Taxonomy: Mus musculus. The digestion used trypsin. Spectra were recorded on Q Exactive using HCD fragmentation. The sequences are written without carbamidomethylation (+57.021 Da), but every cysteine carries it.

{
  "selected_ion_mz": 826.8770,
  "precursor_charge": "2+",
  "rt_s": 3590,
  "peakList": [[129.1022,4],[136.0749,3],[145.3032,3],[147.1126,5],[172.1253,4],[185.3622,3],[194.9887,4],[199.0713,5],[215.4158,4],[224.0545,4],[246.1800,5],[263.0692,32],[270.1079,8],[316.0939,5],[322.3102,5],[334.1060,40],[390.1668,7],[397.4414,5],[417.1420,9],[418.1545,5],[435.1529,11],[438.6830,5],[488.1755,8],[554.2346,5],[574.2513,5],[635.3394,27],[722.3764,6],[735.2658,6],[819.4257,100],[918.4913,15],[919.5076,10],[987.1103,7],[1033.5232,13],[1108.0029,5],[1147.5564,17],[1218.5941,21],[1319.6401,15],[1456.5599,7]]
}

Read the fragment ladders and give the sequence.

In neutral form, the 2+ precursor at m/z 826.8770 has a mass of 1651.739 Da.

y-ion series, C-terminus onward, starting at 19.018 (water plus a proton):
y1 147.1126: +128.0948 = K
y2 246.1800: +99.0674 = V
y? 635.3394: +389.1594 = a gap, left open
y? 722.3764: +87.0370 = S
y? 819.4257: +97.0493 = P
y? 918.4913: +99.0656 = V
y? 1033.5232: +115.0319 = D
y? 1147.5564: +114.0332 = N
y? 1218.5941: +71.0377 = A
y? 1319.6401: +101.0460 = T
What remains between the final y ion and the whole peptide (MH+)? 333.11 = perhaps M(+15.99) + W (order unknown)

b ladder (N-terminus first), start = proton (1.007):
b2 263.0692: +262.0619 = perhaps D + M(+15.99), or M + M (order unknown)
b3 334.1060: +71.0368 = A
b4 435.1529: +101.0469 = T
b? 735.2658: +300.1129 = perhaps H + Y, or N + W (order unknown)

The steps fix [262.0619 Da]ATANDVPS[389.1594 Da]VK, where a mass stands for residues that they leave open.

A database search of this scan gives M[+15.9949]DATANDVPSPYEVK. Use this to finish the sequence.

262.0619 = M[+15.9949]D (calculated 262.062)
389.1594 = PYE (calculated 389.159)
Total: 1651.740 Da calculated, 1651.739 Da from the precursor.

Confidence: 99%
Identified fragments: 129.1022 is y1-H2O | 136.0749 is immonium Y | 147.1126 is y1 | 199.0713 is b2-CH4SO | 246.1800 is y2 | 263.0692 is b2 | 270.1079 is b3-CH4SO | 316.0939 is b3-H2O | 334.1060 is b3 | 390.1668 is int PYE | 417.1420 is b4-H2O | 435.1529 is b4 | 488.1755 is b5-H2O | 574.2513 is int PSPYE | 635.3394 is y5 | 722.3764 is y6 | 735.2658 is b7 | 819.4257 is y7 | 918.4913 is y8 | 1033.5232 is y9 | 1147.5564 is y10 | 1218.5941 is y11 | 1319.6401 is y12